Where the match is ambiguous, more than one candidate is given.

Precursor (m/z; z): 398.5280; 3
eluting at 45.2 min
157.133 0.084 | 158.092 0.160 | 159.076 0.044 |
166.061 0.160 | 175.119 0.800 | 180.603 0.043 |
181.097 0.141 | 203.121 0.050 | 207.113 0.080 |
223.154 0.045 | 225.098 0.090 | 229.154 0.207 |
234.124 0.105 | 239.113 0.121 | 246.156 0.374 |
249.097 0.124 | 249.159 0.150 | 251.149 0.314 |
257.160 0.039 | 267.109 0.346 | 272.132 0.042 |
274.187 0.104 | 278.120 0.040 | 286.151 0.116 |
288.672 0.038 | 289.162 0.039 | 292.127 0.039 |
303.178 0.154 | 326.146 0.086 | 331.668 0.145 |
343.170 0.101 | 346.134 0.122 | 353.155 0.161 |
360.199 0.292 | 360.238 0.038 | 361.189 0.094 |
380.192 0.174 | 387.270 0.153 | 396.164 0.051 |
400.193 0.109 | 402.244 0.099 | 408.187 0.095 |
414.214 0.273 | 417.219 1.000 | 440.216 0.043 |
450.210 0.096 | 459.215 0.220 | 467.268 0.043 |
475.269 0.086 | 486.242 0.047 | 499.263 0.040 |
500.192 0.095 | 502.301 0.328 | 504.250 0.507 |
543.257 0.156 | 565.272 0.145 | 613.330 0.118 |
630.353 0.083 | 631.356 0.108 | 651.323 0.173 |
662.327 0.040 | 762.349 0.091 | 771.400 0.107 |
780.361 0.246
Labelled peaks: y1-NH3 (158.09) | y1 (175.12) | y3(2+) (180.60) | internal-IH-CO (223.15) | internal-HE-CO (239.11) | internal-HE-H2O (249.10) | a2 (249.16) | internal-IH (251.15) | internal-HE (267.11) | b4(2+) (272.13) | y2-NH3 (286.15) | internal-FSG (292.13) | y2 (303.18) | y3-NH3 (343.17) | y3 (360.20) | internal-IHE (380.19) | y4-NH3 (400.19) | b3 (414.21) | y4 (417.22) | y8-H2O(2+) (450.21) | y8(2+) (459.22) | y5-H2O (486.24) | y5 (504.25) | b4 (543.26) | y6 (651.32) | y7-H2O (762.35) | y7 (780.36)
Proposed peptide: YIHEFSGGQR
Probability correct: 99%
Modified residues: none | Formula: C53H76N16O16 | Theoretical neutral mass: 1192.5625 Da | Error: -0.3 ppm | Bonds covered: 8 of 9 | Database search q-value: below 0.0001 | Source protein: Peptide/opine/nickel uptake family ABC transporter, ATP-binding protein (SPO0098, Q5LWP9) | Location: 414-423 | Order not shown by the fragments: Y1-I2

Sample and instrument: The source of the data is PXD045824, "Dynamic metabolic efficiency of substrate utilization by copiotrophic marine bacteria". Species listed for the study: Alteromonas macleodii and Ruegeria pomeroyi DSS-3. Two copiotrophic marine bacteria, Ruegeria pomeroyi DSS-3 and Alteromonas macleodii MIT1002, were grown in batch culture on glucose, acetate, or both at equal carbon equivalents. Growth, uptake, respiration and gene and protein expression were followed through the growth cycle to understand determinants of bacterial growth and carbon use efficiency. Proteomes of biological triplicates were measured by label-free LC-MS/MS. Experimental condition: strain: DSS-3; material: cells; medium: acetate. The enzyme used for digestion was trypsin. Spectra were acquired on Orbitrap Fusion.